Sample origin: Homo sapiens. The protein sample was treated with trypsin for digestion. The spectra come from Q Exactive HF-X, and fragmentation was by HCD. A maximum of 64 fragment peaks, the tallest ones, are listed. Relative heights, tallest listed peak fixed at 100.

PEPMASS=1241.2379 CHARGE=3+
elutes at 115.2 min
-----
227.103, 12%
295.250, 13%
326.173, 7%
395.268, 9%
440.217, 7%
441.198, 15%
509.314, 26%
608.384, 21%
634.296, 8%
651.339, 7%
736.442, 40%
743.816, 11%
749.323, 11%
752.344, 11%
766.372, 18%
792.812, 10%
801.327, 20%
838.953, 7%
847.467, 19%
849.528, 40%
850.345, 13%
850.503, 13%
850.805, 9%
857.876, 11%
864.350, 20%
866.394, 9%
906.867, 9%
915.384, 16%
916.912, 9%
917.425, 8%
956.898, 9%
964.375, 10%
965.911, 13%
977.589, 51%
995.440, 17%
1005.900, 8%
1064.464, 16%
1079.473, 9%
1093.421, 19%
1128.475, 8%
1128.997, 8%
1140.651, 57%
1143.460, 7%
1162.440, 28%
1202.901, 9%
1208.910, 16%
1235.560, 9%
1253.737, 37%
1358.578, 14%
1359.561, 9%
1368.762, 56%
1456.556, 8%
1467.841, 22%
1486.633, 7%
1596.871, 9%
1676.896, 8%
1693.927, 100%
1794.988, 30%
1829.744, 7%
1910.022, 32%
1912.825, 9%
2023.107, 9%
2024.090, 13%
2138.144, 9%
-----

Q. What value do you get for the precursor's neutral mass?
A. The expression (m/z − 1.00728) × 3 evaluates to 3720.692 Da.

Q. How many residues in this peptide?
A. 32 residues.

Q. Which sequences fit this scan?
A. R(+6)K(+4)GS(ph)DDDGGDS(ph)PVQDIDTPEVDLYQLQVNTLR(+6), probability 0.99

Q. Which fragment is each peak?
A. 227.103 is PE internal | 295.250 is b2 | 326.173 is b6-H3PO4^2 | 395.268 is y3 | 440.217 is PVQD internal | 441.198 is PEVD internal | 509.314 is y4 | 608.384 is y5 | 634.296 is b5 | 651.339 is b6-H3PO4 | 736.442 is y6 | 743.816 is b14-H3PO4^2 | 749.323 is b6 | 766.372 is b7-H3PO4 | 792.812 is b14^2 | 801.327 is b15-H3PO4^2 | 838.953 is y14-NH3^2 | 847.467 is y14^2 | 849.528 is y7 | 857.876 is b16-H3PO4^2 | 864.350 is b7 | 906.867 is b16^2 | 915.384 is b17-H3PO4^2 | 964.375 is b17^2 | 965.911 is b18-H3PO4^2 | 977.589 is y8 | 995.440 is b10-H3PO4 | 1005.900 is b18-H2O^2 | 1093.421 is b10 | 1140.651 is y9 | 1162.440 is b11-H3PO4 | 1235.560 is p-NH3^3 | 1253.737 is y10 | 1358.578 is b13-H3PO4 | 1368.762 is y11 | 1456.556 is b13 | 1467.841 is y12 | 1486.633 is b14-H3PO4 | 1596.871 is y13 | 1676.896 is y14-NH3 | 1693.927 is y14 | 1794.988 is y15 | 1829.744 is b17-H3PO4 | 1910.022 is y16 | 2023.107 is y17 | 2138.144 is y18

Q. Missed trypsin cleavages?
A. No missed cleavages.

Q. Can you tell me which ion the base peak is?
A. That peak, m/z 1693.927, is y14: the last 14 residues (PEVDLYQLQVNTLR), charge 1+.